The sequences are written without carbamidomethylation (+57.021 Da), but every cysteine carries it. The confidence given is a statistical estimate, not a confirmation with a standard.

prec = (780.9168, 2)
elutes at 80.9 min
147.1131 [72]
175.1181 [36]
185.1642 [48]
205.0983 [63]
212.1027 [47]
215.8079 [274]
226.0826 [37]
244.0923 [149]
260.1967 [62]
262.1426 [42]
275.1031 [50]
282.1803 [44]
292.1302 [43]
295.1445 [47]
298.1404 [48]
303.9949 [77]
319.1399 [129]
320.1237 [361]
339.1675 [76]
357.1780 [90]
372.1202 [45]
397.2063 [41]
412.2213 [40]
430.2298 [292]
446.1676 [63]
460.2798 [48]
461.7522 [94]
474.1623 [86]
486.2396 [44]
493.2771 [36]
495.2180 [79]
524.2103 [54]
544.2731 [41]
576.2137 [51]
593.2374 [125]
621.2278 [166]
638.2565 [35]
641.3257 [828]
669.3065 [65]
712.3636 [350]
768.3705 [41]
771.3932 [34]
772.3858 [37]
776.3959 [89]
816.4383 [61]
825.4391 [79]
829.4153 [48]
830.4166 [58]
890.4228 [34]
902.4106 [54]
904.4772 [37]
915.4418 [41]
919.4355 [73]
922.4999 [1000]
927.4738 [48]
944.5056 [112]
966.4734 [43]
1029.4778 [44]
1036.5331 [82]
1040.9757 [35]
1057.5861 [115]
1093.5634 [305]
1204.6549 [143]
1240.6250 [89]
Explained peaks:
147.1131,y1
260.1967,y2
460.2798,y4
816.4383,y7
944.5056,y8
1057.5861,y9
1204.6549,y10
244.0923,b2
357.1780,b3
927.4738,y8-NH3
226.0826,b2-H2O
339.1675,b3-H2O
486.2396,b4-H2O
Best hit: ENIFLQEQVAELK
Estimated probability: 90%
Modified residues: none; Elemental formula: C70H113N17O23; Theoretical neutral mass: 1559.8195 Da; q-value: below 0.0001; Protein match: Golgin A4 (GOLGA4, A0A3Q1N365); Residues: 1197-1209; Precursor neutral mass: 1559.819 Da
Probably mixed in: DGFFGNPLAPNPADK [z=2] - b3 320.1237, y4 430.2298, b5 524.2103, y5 544.2731, b6 638.2565, y6 641.3257, y7 712.3636, b9 919.4355, y9 922.4999, y11 1093.5634, y12 1240.6250

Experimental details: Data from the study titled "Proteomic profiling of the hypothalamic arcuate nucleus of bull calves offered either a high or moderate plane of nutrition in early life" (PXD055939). Sample origin: Bos taurus. Conditions of this sample: material: hypothalamic arcuate nucleus. Protein cleavage by trypsin. Acquisition: HCD on Q Exactive HF.